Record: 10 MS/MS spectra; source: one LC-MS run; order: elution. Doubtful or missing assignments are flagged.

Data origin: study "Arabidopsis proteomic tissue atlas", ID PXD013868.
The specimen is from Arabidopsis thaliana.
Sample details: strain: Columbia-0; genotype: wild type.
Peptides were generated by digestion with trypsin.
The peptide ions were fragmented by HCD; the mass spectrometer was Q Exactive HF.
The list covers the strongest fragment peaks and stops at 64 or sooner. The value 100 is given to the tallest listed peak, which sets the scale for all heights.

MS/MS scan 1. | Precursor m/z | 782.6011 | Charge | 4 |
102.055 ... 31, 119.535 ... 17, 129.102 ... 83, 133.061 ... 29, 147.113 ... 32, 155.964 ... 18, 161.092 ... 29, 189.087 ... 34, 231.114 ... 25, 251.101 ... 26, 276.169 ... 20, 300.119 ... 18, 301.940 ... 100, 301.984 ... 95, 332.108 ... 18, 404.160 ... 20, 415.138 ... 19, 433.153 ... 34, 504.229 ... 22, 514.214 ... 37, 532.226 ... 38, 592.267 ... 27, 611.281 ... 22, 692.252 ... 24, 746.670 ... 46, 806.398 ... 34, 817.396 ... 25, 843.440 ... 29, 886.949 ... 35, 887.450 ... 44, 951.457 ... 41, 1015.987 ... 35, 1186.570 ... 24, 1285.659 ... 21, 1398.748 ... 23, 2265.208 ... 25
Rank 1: TSEDVC(cam)M(ox)QQEESGTLEVPKPEESKEDK at M+2 [85%]
Modified residues: carbamidomethylation on C6 and oxidation on M7
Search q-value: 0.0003
Order not shown by the fragments: T1-S2, E3-D4, M7-Q9, G13-E16, V17-D26
Identified fragments: 102.06 immonium E | 129.10 y1-H2O | 147.11 y1 | 161.09 a2 | 189.09 b2 | 300.12 b3-H2O | 332.11 internal SED | 404.16 internal M(ox)QQ | 415.14 b4-H2O | 433.15 b4 | 504.23 a5 | 514.21 b5-H2O | 532.23 b5 | 692.25 b6 | 806.40 y14-NH3^2+ | 843.44 y15^2+ | 886.95 y16^2+ | 887.45 y16^2+ isotope | 951.46 y17^2+ | 1015.99 y18^2+ | 1285.66 y11

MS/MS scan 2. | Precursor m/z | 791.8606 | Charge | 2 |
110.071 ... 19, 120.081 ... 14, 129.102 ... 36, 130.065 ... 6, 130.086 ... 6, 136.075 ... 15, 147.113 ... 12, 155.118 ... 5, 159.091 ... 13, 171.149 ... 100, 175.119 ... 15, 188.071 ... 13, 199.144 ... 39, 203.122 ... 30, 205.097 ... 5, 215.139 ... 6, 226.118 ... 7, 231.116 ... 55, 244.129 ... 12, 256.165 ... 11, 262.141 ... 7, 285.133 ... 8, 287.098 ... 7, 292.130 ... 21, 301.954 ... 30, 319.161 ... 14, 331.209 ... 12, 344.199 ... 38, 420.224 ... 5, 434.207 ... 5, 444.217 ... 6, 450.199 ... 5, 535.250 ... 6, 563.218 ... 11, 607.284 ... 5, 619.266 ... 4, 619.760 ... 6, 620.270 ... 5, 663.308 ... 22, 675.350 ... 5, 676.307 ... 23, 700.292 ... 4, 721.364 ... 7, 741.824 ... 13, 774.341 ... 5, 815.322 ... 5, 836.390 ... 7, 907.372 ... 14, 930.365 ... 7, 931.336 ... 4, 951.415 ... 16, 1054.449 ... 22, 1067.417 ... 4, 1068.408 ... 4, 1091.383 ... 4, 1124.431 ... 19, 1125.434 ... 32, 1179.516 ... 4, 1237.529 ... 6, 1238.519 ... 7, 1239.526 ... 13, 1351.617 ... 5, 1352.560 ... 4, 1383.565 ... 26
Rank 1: VMLLGHDDSYMGDK at M+2 [99%]
Modified residues: none
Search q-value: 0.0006
Order not shown by the fragments: V1-M2, S9-Y10
Identified fragments: 110.07 immonium H | 129.10 y1-H2O | 130.09 y1-NH3 | 136.08 immonium Y | 147.11 y1 | 203.12 a2 | 231.12 b2 | 244.13 y2-H2O | 262.14 y2 | 319.16 y3 | 344.20 b3 | 450.20 y4 | 619.27 y11^2+ | 700.29 y6 | 815.32 y7 | 930.37 y8 | 1067.42 y9 | 1124.43 y10 | 1125.43 y10 isotope | 1237.53 y11

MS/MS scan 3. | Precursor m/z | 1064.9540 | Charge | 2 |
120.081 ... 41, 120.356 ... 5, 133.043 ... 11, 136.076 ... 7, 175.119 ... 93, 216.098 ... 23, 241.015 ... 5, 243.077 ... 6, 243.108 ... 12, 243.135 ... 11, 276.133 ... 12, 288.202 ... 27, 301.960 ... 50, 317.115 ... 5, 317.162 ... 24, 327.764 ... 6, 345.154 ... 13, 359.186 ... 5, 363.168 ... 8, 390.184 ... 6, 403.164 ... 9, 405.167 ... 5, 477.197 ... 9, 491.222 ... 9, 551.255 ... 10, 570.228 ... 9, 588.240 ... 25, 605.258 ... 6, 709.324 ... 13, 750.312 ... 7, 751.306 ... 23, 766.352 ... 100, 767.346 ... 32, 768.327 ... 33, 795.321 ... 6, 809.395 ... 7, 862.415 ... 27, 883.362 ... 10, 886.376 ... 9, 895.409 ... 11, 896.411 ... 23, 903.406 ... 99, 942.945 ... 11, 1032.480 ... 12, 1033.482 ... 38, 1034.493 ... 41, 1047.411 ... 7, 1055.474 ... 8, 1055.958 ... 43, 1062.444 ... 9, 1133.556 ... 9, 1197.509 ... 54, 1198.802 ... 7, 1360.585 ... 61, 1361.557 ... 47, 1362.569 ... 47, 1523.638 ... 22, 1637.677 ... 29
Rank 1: GGTFQNYYMYHGGTNFDR at M+1 [99%]
Modified residues: none
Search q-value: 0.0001
Order not shown by the fragments: G1-T3, G13-T14, N15-D17
Identified fragments: 120.08 immonium F | 136.08 immonium Y | 175.12 y1 | 216.10 b3 | 243.11 internal QN | 276.13 internal FQ | 345.15 b4-H2O | 363.17 b4 | 491.22 b5 | 551.26 y4 | 588.24 b6-NH3 | 605.26 b6 | 709.32 y6 | 750.31 b7-H2O | 751.31 b7-NH3 | 766.35 y7 | 768.33 b7 | 883.36 y14^2+ | 886.38 y8-NH3 | 903.41 y8 | 1055.96 precursor-NH3^2+ | 1062.44 b9 | 1197.51 y10 | 1360.59 y11 | 1362.57 b11 | 1523.64 y12 | 1637.68 y13

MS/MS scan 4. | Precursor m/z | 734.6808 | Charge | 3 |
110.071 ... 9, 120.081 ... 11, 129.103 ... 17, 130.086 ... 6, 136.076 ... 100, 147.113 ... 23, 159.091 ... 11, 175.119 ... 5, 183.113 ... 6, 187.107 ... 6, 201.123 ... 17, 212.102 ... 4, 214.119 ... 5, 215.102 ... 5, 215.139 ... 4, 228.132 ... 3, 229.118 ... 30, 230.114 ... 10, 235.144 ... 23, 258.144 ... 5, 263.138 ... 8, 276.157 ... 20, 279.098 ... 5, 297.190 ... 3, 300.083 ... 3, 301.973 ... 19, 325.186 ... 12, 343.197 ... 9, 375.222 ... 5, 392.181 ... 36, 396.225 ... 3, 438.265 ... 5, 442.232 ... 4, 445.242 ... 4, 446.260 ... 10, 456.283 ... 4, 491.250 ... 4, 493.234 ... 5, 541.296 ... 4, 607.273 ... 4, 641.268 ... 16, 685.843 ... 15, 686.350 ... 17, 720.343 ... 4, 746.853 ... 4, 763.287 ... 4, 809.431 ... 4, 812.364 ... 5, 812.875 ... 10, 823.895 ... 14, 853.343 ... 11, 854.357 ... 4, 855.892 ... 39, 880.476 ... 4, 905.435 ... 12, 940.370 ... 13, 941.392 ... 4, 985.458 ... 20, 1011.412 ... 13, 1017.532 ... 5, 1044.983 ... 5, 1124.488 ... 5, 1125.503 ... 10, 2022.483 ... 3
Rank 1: LDYVSMM(ox)AQEHAYSLAVEK at M+1 [90%]; LDYVSM(ox)MAQEHAYSLAVEK at M+1 [10%]
Same sequence; the site is what is uncertain.
Modified residues: oxidation on M7
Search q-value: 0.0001
Order not shown by the fragments: L1-D2, S5-M6, M7-E10, Y13-L15
Identified fragments, taking the likeliest candidate: 110.07 immonium H | 129.10 y1-H2O | 130.09 y1-NH3 | 136.08 immonium Y | 147.11 y1 | 187.11 internal VS | 201.12 a2 | 229.12 b2 | 235.14 internal YV-CO | 258.14 y2-H2O | 263.14 internal YV | 276.16 y2 | 279.10 internal DY | 375.22 y3 | 392.18 b3 | 396.23 y7-H2O^2+ | 446.26 y4 | 491.25 b4 | 746.85 y13^2+ | 809.43 y7 | 823.90 y15-CH4SO^2+ | 855.89 y15^2+ | 880.48 y8 | 905.44 y16^2+ | 1017.53 y9

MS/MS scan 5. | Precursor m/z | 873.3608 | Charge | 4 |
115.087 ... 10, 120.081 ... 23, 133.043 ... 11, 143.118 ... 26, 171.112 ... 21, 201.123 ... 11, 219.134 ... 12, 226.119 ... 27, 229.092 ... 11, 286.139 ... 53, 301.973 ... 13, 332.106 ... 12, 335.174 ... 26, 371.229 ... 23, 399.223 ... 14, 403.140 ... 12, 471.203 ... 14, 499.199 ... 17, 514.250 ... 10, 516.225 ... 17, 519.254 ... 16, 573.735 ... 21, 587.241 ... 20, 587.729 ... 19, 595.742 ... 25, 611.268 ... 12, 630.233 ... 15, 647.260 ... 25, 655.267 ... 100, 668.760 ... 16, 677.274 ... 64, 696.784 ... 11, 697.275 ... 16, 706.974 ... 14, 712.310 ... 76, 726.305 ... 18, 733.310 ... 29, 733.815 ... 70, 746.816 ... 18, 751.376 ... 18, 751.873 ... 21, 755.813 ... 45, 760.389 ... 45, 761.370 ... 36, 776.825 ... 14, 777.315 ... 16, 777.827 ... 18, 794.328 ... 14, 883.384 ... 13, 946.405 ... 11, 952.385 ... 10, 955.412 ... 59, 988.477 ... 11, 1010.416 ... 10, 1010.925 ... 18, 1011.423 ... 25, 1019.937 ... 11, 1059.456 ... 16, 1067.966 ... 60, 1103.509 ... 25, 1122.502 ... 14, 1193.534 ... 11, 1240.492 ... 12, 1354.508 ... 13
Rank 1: IGC(cam)NAMFTDDDNPQGSC(cam)QFHASGPFFHDGMK at M+2 [80%]; IGC(cam)NAMFTDDDN(deam)PQGSC(cam)QFHASGPFFHDGMK at M+1 [10%]
Either deamidation, or the instrument picked a heavier isotope.
Organism: Arabidopsis thaliana
Identified fragments, taking the likeliest candidate: 120.08 immonium F | 133.04 immonium C(cam) | 143.12 a2 | 171.11 b2 | 332.11 internal TDD | 335.17 y3 | 403.14 internal GC(cam)NA | 499.20 b5-NH3 | 516.23 b5 | 630.23 b6-NH3 | 647.26 b6 | 712.31 y19^3+ | 777.32 b7-NH3 | 794.33 b7 | 883.38 y15^2+ | 946.41 y17-H2O^2+ | 955.41 y17^2+ | 1010.42 b9 | 1010.93 y18-NH3^2+ | 1011.42 y18-NH3^2+ isotope | 1059.46 y19-NH3^2+ | 1067.97 y19^2+ | 1122.50 y10 | 1193.53 y11 | 1354.51 b12

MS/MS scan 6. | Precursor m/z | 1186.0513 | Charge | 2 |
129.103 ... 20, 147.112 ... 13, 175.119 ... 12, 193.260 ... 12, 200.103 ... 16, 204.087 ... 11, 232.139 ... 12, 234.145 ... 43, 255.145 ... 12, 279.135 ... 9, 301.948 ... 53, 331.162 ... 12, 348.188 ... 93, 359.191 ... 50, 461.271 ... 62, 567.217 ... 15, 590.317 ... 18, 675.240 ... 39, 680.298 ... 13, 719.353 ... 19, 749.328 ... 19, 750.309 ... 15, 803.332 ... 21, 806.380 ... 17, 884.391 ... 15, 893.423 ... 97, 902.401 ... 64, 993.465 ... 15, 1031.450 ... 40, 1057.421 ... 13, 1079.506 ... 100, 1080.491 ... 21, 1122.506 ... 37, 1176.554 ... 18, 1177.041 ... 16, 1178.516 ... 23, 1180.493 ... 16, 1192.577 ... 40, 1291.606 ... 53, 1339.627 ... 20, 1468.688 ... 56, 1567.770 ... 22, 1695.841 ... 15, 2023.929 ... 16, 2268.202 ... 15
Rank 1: AAGMDNDKVEFLWSSEEINSK at M+1 [99%]
Modified residues: none
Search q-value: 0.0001
Organism: Arabidopsis thaliana
Order not shown by the fragments: A1-G3, M4-D7
Identified fragments: 129.10 y1-H2O | 147.11 y1 | 200.10 b3 | 234.15 y2 | 331.16 y3-NH3 | 348.19 y3 | 461.27 y4 | 590.32 y5 | 675.24 b7 | 719.35 y6 | 803.33 b8 | 806.38 y7 | 884.39 b9-H2O | 893.42 y8 | 902.40 b9 | 1031.45 b10 | 1079.51 y9 | 1176.55 precursor-H2O^2+ | 1177.04 precursor-NH3^2+ | 1178.52 b11 | 1192.58 y10 | 1291.61 b12 | 1339.63 y11 | 1468.69 y12 | 1567.77 y13 | 1695.84 y14

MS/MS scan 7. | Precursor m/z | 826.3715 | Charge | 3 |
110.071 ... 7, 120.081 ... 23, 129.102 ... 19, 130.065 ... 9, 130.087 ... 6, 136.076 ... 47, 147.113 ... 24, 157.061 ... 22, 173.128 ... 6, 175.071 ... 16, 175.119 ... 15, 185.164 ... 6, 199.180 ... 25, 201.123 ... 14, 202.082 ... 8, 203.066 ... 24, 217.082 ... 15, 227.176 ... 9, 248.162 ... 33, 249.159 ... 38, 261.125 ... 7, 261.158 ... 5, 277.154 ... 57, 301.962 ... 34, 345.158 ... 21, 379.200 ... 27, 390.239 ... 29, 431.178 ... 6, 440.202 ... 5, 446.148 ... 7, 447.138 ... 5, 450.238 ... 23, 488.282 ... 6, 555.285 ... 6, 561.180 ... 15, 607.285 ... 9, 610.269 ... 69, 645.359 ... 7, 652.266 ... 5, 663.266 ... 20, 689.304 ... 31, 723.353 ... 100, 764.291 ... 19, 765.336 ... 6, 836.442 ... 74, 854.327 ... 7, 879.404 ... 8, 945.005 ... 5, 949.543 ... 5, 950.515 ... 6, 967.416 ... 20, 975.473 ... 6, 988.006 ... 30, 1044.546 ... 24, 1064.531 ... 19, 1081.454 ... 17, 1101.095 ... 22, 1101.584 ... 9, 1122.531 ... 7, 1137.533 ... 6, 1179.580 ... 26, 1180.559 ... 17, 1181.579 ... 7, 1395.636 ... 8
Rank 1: SDPTDHNSINSEDDLLLC(cam)AMTK at M+1 [99%]
Modified residues: carbamidomethylation on C18
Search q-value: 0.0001
Order not shown by the fragments: S1-D2, P3-S8, S11-E12
Identified fragments: 110.07 immonium H | 129.10 y1-H2O | 130.09 y1-NH3 | 147.11 y1 | 173.13 internal SI-CO | 175.07 a2 | 199.18 internal LL-CO | 201.12 internal SI | 202.08 internal NS | 203.07 b2 | 217.08 internal TD | 227.18 internal LL | 248.16 y2 | 345.16 internal LC(cam)A | 379.20 y3 | 447.14 internal SEDD | 450.24 y4 | 610.27 y5 | 652.27 internal PTDHNS | 723.35 y6 | 764.29 b14^2+ | 836.44 y7 | 854.33 b8 | 967.42 b9 | 1064.53 y9 | 1081.45 b10 | 1137.53 y20^2+ | 1179.58 y10 | 1395.64 y12

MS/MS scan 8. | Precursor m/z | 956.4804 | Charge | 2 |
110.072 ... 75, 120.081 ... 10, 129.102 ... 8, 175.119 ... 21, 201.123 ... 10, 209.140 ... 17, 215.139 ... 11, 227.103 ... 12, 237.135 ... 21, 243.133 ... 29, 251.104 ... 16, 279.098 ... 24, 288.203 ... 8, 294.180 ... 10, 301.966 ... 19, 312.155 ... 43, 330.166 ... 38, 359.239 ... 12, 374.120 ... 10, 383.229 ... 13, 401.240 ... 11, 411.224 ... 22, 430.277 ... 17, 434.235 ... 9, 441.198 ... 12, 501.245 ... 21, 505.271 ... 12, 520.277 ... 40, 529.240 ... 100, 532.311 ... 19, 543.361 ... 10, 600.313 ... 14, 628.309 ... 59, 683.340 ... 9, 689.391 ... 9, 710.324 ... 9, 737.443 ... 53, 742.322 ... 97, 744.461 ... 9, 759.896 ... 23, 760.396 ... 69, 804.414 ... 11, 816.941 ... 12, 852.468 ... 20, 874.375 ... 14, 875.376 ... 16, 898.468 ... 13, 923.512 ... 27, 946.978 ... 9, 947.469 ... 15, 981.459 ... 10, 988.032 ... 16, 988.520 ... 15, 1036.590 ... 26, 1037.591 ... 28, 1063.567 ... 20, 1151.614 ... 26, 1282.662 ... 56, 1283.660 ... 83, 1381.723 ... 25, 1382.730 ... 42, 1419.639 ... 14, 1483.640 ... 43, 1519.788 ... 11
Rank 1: DYIHVMDLADGHIAALR at M+2 [99%]
Modified residues: none
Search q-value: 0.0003
Order not shown by the fragments: D1-Y2, G11-H12
Identified fragments: 110.07 immonium H | 175.12 y1 | 251.10 a2 | 279.10 b2 | 288.20 y2 | 359.24 y3 | 430.28 y4 | 501.25 a4 | 529.24 b4 | 543.36 y5 | 600.31 a5 | 628.31 b5 | 737.44 y7 | 759.90 y14^2+ | 760.40 y14^2+ isotope | 852.47 y8 | 874.38 b7 | 875.38 b7 isotope | 923.51 y9 | 946.98 precursor-NH3^2+ | 1036.59 y10 | 1037.59 y10 isotope | 1151.61 y11 | 1282.66 y12 | 1283.66 y12 isotope | 1381.72 y13 | 1382.73 y13 isotope

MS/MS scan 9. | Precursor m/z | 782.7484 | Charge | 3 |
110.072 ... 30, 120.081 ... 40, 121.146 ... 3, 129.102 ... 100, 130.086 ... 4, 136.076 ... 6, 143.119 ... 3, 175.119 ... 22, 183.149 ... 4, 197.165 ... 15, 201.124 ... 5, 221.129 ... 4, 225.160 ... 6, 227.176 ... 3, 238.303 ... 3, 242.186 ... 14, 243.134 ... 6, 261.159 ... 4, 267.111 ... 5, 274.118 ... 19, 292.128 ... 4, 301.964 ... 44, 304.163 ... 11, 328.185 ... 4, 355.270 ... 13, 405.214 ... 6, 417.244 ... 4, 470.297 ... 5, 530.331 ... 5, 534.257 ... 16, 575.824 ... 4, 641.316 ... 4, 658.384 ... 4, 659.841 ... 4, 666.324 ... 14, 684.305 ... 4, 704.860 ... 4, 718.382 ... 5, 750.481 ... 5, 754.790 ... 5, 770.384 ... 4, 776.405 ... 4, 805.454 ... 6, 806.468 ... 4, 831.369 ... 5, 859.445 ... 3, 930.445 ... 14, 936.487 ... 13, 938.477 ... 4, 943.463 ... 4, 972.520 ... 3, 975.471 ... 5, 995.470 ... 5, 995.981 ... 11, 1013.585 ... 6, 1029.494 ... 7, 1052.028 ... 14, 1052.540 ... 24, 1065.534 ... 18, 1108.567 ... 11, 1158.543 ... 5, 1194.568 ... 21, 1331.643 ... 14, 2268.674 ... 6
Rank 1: KLLDVTETIHEEMFQLIER at M+2 [99%]
Modified residues: none
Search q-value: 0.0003
Organism: Arabidopsis thaliana
Order not shown by the fragments: V5-I9
Identified fragments: 110.07 immonium H | 120.08 immonium F | 175.12 y1 | 201.12 internal VT | 225.16 b2-NH3 | 227.18 internal LL | 242.19 b2 | 243.13 internal IE | 267.11 internal HE | 304.16 y2 | 328.19 internal LDV | 355.27 b3 | 417.24 y3 | 470.30 b4 | 530.33 y4 | 575.82 b10^2+ | 658.38 y5 | 666.32 y10^2+ | 704.86 b12^2+ | 770.38 b13^2+ | 776.41 precursor-NH3^3+ | 805.45 y6 | 936.49 y7 | 995.47 y16^2+ | 1013.59 b9 | 1052.03 y17^2+ | 1065.53 y8 | 1108.57 y18^2+ | 1194.57 y9 | 1331.64 y10

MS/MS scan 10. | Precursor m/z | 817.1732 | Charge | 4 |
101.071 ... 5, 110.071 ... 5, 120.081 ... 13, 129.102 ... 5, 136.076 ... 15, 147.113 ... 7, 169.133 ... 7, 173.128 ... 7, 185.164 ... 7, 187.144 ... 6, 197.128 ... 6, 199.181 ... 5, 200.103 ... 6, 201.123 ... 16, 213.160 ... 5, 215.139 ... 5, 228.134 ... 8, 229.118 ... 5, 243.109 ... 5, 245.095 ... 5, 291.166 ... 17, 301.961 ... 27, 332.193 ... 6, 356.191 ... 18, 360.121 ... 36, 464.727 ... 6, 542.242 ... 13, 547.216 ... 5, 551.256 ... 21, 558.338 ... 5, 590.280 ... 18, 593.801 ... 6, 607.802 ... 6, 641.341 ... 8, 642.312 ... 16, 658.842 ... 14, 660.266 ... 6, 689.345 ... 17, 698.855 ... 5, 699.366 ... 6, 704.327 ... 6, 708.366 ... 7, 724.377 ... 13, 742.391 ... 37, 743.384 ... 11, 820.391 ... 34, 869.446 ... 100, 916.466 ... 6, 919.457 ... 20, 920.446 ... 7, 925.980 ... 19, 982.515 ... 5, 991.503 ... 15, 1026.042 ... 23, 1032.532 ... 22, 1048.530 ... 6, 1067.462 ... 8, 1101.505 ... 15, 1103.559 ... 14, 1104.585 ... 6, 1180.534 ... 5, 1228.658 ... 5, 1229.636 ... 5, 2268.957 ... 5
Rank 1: LGHGIYTPM(ox)DISLLPPLHLIYAENPSDSGK at M+1 [90%]
Modified residues: oxidation on M9
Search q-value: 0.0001
Order not shown by the fragments: L1-Y6, P8-D10, P15-L19, Y21-E23, P25-D27, S28-G29
Identified fragments: 110.07 immonium H | 129.10 y1-H2O | 136.08 immonium Y | 147.11 y1 | 173.13 internal IS-CO | 201.12 internal IS | 229.12 internal DI | 245.10 internal PM(ox) | 291.17 y3 | 360.12 internal PM(ox)D | 542.24 b10-H2O^2+ | 551.26 b10^2+ | 558.34 internal PPLHL | 590.28 y6 | 607.80 b11^2+ | 641.34 b6 | 642.31 b12-H2O^2+ | 698.86 b13-H2O^2+ | 704.33 y7 | 724.38 b7-H2O | 742.39 b7 | 869.45 y16^2+ | 925.98 y17^2+ | 982.52 y18^2+ | 1026.04 y19^2+ | 1067.46 y10 | 1101.51 b10 | 1180.53 y11